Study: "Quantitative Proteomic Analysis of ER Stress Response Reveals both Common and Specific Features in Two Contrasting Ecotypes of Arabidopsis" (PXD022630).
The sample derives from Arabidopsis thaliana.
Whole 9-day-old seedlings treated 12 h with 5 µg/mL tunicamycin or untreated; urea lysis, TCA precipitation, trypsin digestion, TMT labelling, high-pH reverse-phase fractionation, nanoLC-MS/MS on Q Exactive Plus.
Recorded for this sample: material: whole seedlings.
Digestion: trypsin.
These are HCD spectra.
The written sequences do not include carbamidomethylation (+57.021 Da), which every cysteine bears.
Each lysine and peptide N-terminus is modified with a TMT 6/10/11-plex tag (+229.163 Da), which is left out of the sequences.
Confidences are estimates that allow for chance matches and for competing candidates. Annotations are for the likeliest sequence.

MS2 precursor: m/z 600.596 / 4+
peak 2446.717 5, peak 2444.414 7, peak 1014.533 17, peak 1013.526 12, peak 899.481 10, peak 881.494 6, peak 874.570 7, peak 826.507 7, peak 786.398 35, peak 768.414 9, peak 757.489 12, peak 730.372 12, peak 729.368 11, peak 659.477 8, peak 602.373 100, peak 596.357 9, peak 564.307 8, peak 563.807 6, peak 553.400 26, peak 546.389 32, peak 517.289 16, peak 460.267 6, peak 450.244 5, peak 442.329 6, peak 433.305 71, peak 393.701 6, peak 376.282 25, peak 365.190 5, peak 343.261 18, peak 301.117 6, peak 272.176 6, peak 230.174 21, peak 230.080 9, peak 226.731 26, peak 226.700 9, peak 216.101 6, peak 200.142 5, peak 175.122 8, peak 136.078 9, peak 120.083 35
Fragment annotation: 376.282 y_1, 433.305 y_2, 546.389 y_3, 659.477 y_4, 874.570 y_6, 460.267 b_2, 517.289 b_3, 729.368 b_5, 786.398 b_6, 899.481 b_7, 1013.526 b_8, 301.117 int ADN, 230.174 tag ion
Ranking:
- ETGPDGLNIADNVSQLIGK - 0.99
PTMs: only the fixed ones
Elemental formula: C98[13C]8H177N25[15N]2O35
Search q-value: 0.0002